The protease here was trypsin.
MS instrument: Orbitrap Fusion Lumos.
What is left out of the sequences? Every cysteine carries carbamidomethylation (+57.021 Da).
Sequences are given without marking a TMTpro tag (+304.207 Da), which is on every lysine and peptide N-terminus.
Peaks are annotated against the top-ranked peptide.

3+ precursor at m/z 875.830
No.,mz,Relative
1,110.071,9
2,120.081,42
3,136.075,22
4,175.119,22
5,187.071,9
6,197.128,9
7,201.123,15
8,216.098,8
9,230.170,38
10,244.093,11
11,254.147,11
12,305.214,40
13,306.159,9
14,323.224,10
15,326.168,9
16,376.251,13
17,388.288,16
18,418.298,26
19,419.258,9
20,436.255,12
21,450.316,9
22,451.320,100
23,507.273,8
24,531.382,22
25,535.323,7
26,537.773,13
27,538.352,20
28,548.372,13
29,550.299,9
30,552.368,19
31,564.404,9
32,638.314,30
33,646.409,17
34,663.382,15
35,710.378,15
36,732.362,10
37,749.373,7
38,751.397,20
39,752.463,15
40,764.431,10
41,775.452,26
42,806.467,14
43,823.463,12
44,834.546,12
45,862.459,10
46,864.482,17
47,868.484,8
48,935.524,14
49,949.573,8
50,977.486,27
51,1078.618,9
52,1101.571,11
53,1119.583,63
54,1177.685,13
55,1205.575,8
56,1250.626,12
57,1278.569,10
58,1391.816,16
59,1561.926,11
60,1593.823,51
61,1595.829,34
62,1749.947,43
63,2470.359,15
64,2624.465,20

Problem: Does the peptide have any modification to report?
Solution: No, nothing to report.

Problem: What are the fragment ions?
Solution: y1 (175.119), y4 (834.546), y5 (949.573), y6 (1078.618), y7 (1177.685), y9 (1391.816), y11 (1561.926), b1 (436.255), b3 (638.314), b4 (751.397), b5 (864.482), b6 (935.524), tag ion (305.214)

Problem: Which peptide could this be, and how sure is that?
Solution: MSDILAEGITIVEDINKR, very high, 99%

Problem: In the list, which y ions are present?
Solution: y1, y4, y5, y6, y7, y9 and y11.